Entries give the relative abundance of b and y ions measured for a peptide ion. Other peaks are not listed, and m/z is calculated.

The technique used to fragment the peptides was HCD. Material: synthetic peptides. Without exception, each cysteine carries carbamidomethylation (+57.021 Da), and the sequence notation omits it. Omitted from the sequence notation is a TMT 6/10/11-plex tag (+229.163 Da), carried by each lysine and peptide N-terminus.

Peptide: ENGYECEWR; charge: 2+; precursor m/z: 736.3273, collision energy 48
(175.119 100) [y1]
(359.213 46) [b1]
(361.198 73) [y2]
(473.256 28) [b2]
(490.241 3) [y3]
(530.277 60) [b3]
(650.271 11) [y4]
(693.341 27) [b4]
(779.314 2) [y5]
(822.383 18) [b5]
(982.414 3) [b6]
(999.399 2) [y7]
(1113.442 2) [y8]

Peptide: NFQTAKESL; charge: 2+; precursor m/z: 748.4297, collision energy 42
(132.102 1) [y1]
(219.134 1) [y2]
(344.213 100) [b1]
(491.282 44) [b2]
(574.845 9) [b6(2+)]
(619.340 48) [b3]
(639.366 11) [b7(2+)]
(682.882 3) [b8(2+)]
(705.434 19) [y4]
(720.388 29) [b4]
(776.472 17) [y5]
(791.425 20) [b5]
(877.519 15) [y6]
(1005.578 6) [y7]
(1152.646 9) [y8]

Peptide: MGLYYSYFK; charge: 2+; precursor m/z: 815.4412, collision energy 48
(361.211 46) [b1]
(376.276 50) [y1]
(418.232 100) [b2]
(523.344 16) [y2]
(531.316 72) [b3]
(686.407 8) [y3]
(694.380 32) [b4]
(773.440 7) [y4]
(857.443 8) [b5]
(944.475 8) [b6]

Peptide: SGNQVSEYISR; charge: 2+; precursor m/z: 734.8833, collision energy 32
(175.119 100) [y1]
(262.151 19) [y2]
(317.202 36) [b1]
(374.224 10) [b2]
(375.235 13) [y3]
(488.267 24) [b3]
(538.298 65) [y4]
(548.275 12) [y9(2+)]
(616.325 43) [b4]
(715.394 54) [b5]
(754.373 23) [y6]
(802.426 17) [b6]
(853.441 13) [y7]
(931.468 64) [b7]
(1094.532 33) [b8]
(1095.543 95) [y9]
(1152.564 15) [y10]
(1207.616 10) [b9]
(1294.648 24) [b10]

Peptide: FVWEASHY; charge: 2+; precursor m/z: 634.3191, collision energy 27
(319.140 56) [y2]
(377.239 5) [b1]
(406.172 23) [y3]
(476.307 12) [b2]
(477.209 15) [y4]
(543.782 83) [b7(2+)]
(662.386 7) [b3]
(791.429 30) [b4]
(862.466 43) [b5]
(949.498 100) [b6]

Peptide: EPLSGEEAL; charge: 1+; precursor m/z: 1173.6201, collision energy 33
(132.102 1) [y1]
(359.213 100) [b1]
(456.266 18) [b2]
(569.350 35) [b3]
(605.278 4) [y6]
(656.382 27) [b4]
(713.403 12) [b5]
(815.415 43) [y8]
(842.446 32) [b6]
(971.488 42) [b7]
(1042.525 26) [b8]